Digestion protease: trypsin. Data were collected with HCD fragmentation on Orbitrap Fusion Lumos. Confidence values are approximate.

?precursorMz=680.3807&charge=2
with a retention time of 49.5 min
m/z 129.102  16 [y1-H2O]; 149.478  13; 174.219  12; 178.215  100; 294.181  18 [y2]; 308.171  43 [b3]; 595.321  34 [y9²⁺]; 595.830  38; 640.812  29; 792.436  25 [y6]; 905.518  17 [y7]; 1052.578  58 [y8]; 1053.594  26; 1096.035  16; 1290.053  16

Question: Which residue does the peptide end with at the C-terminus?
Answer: K (lysine).

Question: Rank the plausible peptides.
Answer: LGHFLK[GG]QAGFK - firm, 99%

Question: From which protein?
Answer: HBS1-like protein (HBS1L, Q9Y450), residues 425 to 435.